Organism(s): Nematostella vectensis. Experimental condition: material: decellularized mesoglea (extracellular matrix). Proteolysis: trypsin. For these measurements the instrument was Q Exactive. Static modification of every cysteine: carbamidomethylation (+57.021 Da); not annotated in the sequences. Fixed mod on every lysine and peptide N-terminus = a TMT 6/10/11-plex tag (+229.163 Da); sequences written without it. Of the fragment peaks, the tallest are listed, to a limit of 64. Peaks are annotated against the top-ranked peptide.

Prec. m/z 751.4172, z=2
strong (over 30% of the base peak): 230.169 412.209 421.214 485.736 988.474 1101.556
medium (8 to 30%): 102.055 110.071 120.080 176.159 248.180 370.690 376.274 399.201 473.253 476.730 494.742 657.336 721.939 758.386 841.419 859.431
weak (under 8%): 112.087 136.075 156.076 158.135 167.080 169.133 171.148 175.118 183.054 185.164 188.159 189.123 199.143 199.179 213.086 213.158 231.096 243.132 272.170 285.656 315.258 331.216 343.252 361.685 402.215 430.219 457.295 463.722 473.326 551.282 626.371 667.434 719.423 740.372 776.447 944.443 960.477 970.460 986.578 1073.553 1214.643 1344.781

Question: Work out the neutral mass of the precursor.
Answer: Multiplying (m/z − 1.00728) by 2 gives a neutral mass of 1500.820 Da.

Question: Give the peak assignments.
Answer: 189.123 [y2], 402.215 [b2], 473.253 [b3], 657.336 [b5], 758.386 [b6], 859.431 [b7], 988.474 [b8], 1101.556 [b9], 1214.643 [b10], 740.372 [b6-18], 841.419 [b7-18], 970.460 [b8-18], 960.477 [a8], 102.055 [imm. E], 230.169 [whole tag]

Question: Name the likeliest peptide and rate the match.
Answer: GDAPSTTEIIVVA (99%)

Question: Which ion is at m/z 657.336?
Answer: The signal at m/z 657.336 corresponds to b5, namely the first 5 residues (GDAPS), charge 1+.

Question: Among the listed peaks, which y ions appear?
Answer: y2.

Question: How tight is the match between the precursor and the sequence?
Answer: Theoretical m/z = 751.4192, thus error = -2.6 ppm.

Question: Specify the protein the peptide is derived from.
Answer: FERM adjacent domain-containing protein (NEMVEDRAFT_v1g171267, A7SJJ2), residues 40 to 52.